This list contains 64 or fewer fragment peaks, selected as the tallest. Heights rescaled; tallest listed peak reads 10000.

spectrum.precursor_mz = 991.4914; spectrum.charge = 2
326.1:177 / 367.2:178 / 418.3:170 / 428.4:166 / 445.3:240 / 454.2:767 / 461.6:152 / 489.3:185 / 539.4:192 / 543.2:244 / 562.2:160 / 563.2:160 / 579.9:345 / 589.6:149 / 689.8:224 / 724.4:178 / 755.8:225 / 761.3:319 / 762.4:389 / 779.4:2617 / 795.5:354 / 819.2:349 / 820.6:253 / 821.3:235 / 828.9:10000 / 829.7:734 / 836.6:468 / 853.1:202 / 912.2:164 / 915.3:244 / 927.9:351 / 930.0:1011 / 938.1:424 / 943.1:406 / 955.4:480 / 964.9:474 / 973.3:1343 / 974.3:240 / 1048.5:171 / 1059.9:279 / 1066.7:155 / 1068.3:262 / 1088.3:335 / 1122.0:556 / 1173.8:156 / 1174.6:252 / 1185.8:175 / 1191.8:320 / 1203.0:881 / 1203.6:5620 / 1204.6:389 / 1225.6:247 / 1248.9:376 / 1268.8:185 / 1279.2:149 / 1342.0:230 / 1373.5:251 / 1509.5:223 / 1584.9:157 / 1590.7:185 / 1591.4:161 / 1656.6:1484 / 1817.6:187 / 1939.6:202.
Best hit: [Delta:H(2)C(2)]-DAIPENLPPLTADFAEDK (confidence 0.35); or another sequence or form (confidence 0.65)
Peak labels: 326.1 [b3]; 445.3 [y4-NH3]; 761.3 [b7-H2O]; 762.4 [b7-NH3]; 779.4 [b7]; 795.5 [y7]; 828.9 [y15²⁺]; 955.4 [b9-H2O]; 973.3 [b9]; 974.3 [b9 13C]; 1203.6 [y11]; 1204.6 [y11 13C]; 1373.5 [b13]; 1656.6 [y15]

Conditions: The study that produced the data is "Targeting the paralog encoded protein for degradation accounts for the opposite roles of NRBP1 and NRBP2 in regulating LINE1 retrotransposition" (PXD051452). The material is from Homo sapiens. The sample: strain: MCF-7; material: cells; extract: immunoprecipitate, in-gel trypsin digest. Enzyme used for proteolysis: trypsin. Fragments were measured at unit resolution, so match them within 0.5 m/z.